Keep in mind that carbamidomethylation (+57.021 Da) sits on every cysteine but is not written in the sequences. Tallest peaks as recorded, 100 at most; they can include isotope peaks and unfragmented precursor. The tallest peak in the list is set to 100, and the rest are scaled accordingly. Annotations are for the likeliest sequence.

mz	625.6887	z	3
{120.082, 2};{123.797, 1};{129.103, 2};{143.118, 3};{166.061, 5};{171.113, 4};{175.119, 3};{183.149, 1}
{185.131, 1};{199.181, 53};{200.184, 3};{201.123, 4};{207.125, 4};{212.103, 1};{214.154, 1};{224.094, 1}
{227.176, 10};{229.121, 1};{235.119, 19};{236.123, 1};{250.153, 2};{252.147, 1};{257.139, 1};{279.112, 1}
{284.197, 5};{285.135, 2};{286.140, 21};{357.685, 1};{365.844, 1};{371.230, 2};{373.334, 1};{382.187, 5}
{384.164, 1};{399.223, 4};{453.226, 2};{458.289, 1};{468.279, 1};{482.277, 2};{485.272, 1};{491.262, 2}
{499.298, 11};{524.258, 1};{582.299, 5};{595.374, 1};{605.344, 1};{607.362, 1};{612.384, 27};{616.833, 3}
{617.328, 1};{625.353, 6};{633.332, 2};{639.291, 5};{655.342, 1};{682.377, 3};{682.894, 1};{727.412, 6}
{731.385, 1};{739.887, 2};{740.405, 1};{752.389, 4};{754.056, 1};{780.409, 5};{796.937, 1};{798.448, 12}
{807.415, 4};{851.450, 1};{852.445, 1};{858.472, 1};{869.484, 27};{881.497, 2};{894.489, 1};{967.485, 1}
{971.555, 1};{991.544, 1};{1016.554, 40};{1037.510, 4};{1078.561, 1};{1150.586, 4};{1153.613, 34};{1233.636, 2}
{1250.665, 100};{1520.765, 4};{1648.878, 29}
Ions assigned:
120.082	immonium F
143.118	IG-CO internal
171.113	IG internal
175.119	y1
199.181	a2
200.184	a2 iso1
207.125	PH-CO internal
227.176	b2
235.119	PH internal
236.123	PH internal iso1
250.153	y4^2+
257.139	HF-CO internal
284.197	b3
285.135	HF internal
286.140	GLD internal
382.187	PHF internal
399.223	IGLD internal
453.226	PHFA internal
482.277	y4-NH3
499.298	y4
524.258	PHFAA internal
612.384	y5
616.833	y11-H2O^2+
639.291	PHFAAD internal
682.377	y12^2+
727.412	y6
731.385	y13-NH3^2+
739.887	y13^2+
798.448	y7
869.484	y8
1016.554	y9
1153.613	y10
1233.636	y11-NH3
1250.665	y11
1648.878	y15
Proposed peptides:
- LIGLDIPHFAADLPLNR 99%
Elemental formula: C87H139N23O23
Precursor mass error: +1.5 ppm
Share of listed intensity explained: 83%
Bonds covered: 13 of 16
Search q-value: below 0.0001
Source protein: Receptor-type tyrosine-protein phosphatase O (PTPRO, Q16827)
Organism: Homo sapiens
Measured neutral mass: 1874.044 Da
Residues whose order the peaks leave open: P14-N16

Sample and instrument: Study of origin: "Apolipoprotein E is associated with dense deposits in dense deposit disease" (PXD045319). organism=Homo sapiens. The digest was prepared with trypsin.